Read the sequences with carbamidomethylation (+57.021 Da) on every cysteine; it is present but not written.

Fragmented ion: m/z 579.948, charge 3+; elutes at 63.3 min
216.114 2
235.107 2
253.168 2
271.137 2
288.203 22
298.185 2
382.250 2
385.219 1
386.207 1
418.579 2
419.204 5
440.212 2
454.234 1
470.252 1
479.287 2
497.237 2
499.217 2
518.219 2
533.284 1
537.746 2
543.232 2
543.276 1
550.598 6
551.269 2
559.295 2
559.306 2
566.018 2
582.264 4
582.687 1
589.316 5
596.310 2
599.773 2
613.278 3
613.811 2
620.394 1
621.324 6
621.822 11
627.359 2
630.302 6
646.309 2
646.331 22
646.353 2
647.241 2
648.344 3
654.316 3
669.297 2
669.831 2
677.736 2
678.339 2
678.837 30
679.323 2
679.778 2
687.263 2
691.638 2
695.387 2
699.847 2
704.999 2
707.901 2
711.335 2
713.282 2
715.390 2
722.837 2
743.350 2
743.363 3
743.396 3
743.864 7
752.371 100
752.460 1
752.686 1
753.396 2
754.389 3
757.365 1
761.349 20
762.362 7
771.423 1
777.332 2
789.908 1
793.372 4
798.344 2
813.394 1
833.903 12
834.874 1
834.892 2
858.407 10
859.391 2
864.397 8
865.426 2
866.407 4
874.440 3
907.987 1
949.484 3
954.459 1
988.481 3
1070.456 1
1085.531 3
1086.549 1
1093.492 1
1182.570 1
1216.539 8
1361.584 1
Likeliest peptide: AYFDRPNIDGWDIR, probability 0.99
Modifications: none
Theoretical neutral mass: 1736.8271 Da
Matched intensity: 60%
Measured neutral mass: 1736.822 Da
Stretches of unproven order: W11-D12, I13-R14
Peak annotations: y2 = 288.203; y4 = 589.316; y5 = 646.331; y6 = 761.349; y7 = 874.440; y8 = 988.481; y9 = 1085.531; y9^2+ = 543.276; y10^2+ = 621.324; y11^2+ = 678.837; y12^2+ = 752.371; y13^2+ = 833.903; b2 = 235.107; b7 = 864.397; y3-H2O = 385.219; y3-NH3 = 386.207; y6-H2O = 743.350; y11-H2O^2+ = 669.831; y12-H2O^2+ = 743.363; y12-NH3^2+ = 743.864; b9-H2O^2+ = 537.746; internal FDR = 419.204; internal PNID = 440.212; internal PNIDG = 497.237; internal YFDR = 582.264

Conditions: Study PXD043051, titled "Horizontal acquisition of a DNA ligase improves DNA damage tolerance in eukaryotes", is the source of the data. Taxonomy: Adineta vaga. Sample conditions: material: whole animal soluble protein extract. Digestion enzyme: trypsin. Instrument = timsTOF Pro.